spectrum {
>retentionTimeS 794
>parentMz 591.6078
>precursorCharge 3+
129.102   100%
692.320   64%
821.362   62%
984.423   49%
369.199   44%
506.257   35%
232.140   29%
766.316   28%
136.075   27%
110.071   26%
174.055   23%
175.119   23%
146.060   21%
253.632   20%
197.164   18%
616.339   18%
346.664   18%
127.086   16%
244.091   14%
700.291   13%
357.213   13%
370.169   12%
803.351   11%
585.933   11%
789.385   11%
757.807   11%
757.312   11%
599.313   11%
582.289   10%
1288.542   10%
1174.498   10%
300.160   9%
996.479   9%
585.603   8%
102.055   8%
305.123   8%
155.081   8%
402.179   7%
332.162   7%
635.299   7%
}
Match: KIDQNW[Trp->Kynurenin]YEGEHHGR
How sure: 90%
Also possible: none found
PTMs: oxidation to kynurenine on W6
Calculated mass: 1771.8026 Da
Precursor error: -0.6 ppm
Backbone bonds with an ion: 12 of 13
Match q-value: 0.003
Organism: Homo sapiens
Order taken from the database: K1-I2
Peak annotations: 692.32 [y6], 821.36 [y7], 984.42 [y8], 369.20 [y3], 506.26 [y4], 232.14 [y2], 766.32 [y12 2+], 136.08 [immonium Y], 110.07 [immonium H], 175.12 [y1], 253.63 [y4 2+], 346.66 [y6 2+], 244.09 [int. DQ], 700.29 [y11-NH3 2+], 357.21 [b3], 803.35 [y7-H2O], 585.93 [prec-NH3 3+], 789.39 [b6], 757.81 [y12-NH3 2+], 757.31 [y12-H2O 2+], 599.31 [b5], 582.29 [b5-NH3], 1288.54 [y10], 1174.50 [y9], 300.16 [b5 2+], 585.60 [prec-H2O 3+], 102.06 [immonium E], 305.12 [int. NW[Trp->Kynurenin]], 402.18 [y7-H2O 2+], 635.30 [y5]

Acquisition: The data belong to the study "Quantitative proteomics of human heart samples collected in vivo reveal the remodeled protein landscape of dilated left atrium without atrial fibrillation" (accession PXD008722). Species: Homo sapiens. Experimental condition: material: right atrium biopsy; clinical group: mitral valve regurgitation; fraction: 12. Cleavage enzyme: trypsin. Note that the data were acquired on Q Exactive with HCD fragmentation.